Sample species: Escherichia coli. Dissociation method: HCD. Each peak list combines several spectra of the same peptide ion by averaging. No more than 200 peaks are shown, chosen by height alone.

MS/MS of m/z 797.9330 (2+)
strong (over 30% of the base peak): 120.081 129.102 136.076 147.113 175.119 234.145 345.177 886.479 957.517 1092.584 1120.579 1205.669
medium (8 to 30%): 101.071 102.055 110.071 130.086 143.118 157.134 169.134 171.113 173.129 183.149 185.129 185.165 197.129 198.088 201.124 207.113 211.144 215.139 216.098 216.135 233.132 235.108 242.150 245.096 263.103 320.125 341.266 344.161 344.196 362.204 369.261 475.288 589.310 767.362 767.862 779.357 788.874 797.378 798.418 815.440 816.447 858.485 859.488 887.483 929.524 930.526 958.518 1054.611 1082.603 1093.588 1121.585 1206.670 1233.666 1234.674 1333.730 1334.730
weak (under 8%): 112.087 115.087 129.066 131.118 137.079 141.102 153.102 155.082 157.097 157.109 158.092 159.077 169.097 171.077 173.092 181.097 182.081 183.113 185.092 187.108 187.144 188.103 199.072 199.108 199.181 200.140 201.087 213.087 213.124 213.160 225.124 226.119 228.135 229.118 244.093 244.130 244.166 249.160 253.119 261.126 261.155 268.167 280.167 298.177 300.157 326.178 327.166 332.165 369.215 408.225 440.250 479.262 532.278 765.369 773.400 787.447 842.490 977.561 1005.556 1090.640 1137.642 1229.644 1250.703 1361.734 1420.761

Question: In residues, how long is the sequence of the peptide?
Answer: 14 amino acid residues.

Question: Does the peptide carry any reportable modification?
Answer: None.

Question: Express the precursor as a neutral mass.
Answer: Taking the proton mass 1.00728 off the m/z and then multiplying by 2 gives 1593.851 Da.

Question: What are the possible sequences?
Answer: DFGLRPSLAYLQSK
How sure: 99%
Other possibilities: none found

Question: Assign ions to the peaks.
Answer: 101.071 is immonium Q; 112.087 is immonium R-NH3; 120.081 is immonium F; 129.102 is y1-H2O; 130.086 is y1-NH3; 136.076 is immonium Y; 137.079 is immonium Y 13C; 147.113 is y1; 216.135 is y2-H2O; 234.145 is y2; 235.108 is a2; 245.096 is b2-H2O; 263.103 is b2; 280.167 is internal PSL-H2O; 298.177 is internal PSL; 320.125 is b3; 344.196 is y3-H2O; 345.177 is y3-NH3; 362.204 is y3; 369.215 is internal PSLA; 475.288 is y4; 479.262 is b9 2+; 532.278 is internal PSLAY; 589.310 is b5; 773.400 is b7; 858.485 is a8; 859.488 is a8 13C; 886.479 is b8; 887.483 is b8 13C; 929.524 is a9; 930.526 is a9 13C; 957.517 is b9; 958.518 is b9 13C; 1092.584 is a10; 1093.588 is a10 13C; 1120.579 is b10; 1121.585 is b10 13C; 1205.669 is a11; 1206.670 is a11 13C; 1233.666 is b11; 1234.674 is b11 13C; 1333.730 is a12; 1334.730 is a12 13C; 1361.734 is b12

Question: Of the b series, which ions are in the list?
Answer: b2, b3, b5, b7, b8, b9, b10, b11 and b12.